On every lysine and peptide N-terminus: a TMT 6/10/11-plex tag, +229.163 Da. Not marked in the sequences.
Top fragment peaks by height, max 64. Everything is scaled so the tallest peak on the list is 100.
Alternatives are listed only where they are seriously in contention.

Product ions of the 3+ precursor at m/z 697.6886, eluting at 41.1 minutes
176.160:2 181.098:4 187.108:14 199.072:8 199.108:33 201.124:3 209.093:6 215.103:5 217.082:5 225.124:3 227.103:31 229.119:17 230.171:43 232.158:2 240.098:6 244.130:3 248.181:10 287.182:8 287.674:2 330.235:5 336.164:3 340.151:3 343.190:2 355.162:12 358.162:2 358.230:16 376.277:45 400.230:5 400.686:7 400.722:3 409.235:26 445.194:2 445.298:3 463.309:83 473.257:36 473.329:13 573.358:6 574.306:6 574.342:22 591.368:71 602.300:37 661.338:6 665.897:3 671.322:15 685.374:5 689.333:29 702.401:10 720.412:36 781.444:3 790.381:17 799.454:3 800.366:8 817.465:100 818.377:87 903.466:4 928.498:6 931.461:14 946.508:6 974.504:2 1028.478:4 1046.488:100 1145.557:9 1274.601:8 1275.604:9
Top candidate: QDESELDVEPEQSK
Estimated probability: 99%
PTMs: only the fixed ones
Calculated monoisotopic mass: 2090.0421 Da
Precursor error: +0.9 ppm
Cleavages seen: 13 of 13
Organism: Drosophila melanogaster
Fragment ions: y1 = 376.277 | y2 = 463.309 | y2 2+ = 232.158 | y3 = 591.368 | y4 = 720.412 | y5 = 817.465 | y5 2+ = 409.235 | y6 = 946.508 | b1 = 358.230 | b2 = 473.257 | b3 = 602.300 | b4 = 689.333 | b5 = 818.377 | b6 = 931.461 | b7 = 1046.488 | b8 = 1145.557 | b9 = 1274.601 | y2-H2O = 445.298 | y3-H2O = 573.358 | y3-NH3 = 574.342 | y3-H2O 2+ = 287.182 | y3-NH3 2+ = 287.674 | y4-H2O = 702.401 | y5-H2O = 799.454 | y5-H2O 2+ = 400.230 | y5-NH3 2+ = 400.722 | y6-H2O = 928.498 | b4-H2O = 671.322 | b5-H2O = 800.366 | b7-H2O = 1028.478 | a1 = 330.235 | a3 = 574.306 | a4 = 661.338 | a5 = 790.381 | a6 = 903.466 | DV-CO internal = 187.108 | ES-H2O internal = 199.072 | EP-CO internal = 199.108 | LD-CO internal = 201.124 | EP-H2O internal = 209.093 | DV internal = 215.103 | ES internal = 217.082 | EP internal = 227.103 | LD internal = 229.119 | ELD-H2O internal = 340.151 | PEQ internal = 355.162 | ELD internal = 358.162 | SELD internal = 445.194 | intact tag = 230.171 | b9 isotope = 1275.604

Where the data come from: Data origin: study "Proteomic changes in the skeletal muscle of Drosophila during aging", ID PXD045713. Derived from Drosophila melanogaster. Sample conditions: run type: fraction series; strain: w1118; material: thorax (skeletal muscle), male; mixed conditions: age 1 week and 8 weeks; fraction: 13. For digestion, trypsin was used. Fragment spectra were generated by HCD and measured on Orbitrap Fusion.